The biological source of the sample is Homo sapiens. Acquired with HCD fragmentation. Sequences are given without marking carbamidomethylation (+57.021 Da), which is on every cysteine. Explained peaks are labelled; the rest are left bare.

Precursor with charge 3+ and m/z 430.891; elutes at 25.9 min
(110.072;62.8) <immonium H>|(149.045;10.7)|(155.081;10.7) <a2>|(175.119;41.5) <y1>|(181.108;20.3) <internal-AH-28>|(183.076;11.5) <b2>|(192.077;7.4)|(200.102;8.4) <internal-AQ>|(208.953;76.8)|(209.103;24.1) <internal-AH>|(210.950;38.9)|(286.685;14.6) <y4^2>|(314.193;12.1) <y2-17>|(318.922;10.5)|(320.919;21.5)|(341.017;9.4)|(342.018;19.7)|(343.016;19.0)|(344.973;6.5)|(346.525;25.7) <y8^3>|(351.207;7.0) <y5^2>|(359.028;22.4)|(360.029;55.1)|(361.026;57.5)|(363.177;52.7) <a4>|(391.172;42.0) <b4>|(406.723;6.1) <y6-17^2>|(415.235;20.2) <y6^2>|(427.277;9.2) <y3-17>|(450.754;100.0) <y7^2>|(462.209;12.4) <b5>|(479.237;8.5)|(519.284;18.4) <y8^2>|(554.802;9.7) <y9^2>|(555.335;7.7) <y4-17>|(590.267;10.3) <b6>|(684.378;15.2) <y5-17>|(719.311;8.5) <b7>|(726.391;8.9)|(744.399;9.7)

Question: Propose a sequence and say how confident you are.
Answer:
1. [-17.0265]-QAAHAQEQIRR (0.90)